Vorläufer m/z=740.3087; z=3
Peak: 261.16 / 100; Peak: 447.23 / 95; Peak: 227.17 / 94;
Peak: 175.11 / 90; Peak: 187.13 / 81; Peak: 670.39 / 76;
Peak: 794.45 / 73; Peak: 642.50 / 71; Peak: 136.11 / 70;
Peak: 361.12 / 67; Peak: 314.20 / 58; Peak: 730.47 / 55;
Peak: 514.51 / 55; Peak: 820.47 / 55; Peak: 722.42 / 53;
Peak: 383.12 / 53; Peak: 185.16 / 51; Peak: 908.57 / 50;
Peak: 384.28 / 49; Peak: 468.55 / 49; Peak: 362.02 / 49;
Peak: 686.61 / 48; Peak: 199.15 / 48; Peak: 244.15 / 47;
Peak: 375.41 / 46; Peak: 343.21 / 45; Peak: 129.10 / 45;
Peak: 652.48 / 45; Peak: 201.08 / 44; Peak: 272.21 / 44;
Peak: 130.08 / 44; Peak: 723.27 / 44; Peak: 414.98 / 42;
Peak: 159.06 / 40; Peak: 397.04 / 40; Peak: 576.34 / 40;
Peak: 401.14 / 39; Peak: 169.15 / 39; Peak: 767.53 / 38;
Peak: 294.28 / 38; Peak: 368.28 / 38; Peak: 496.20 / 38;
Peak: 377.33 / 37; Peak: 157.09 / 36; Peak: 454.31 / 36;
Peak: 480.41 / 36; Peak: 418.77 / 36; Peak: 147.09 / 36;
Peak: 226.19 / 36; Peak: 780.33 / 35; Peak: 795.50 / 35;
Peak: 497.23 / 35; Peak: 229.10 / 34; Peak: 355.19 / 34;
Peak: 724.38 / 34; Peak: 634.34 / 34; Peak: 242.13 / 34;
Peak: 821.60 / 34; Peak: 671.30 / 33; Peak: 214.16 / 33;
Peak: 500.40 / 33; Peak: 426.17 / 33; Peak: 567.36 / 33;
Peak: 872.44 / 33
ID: unassigned
Measured neutral mass: 2217.904 Da

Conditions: Sample from Mus musculus. Spectrometer: Orbitrap Fusion Lumos. Fragment masses are of low resolution, good to about 0.5 m/z.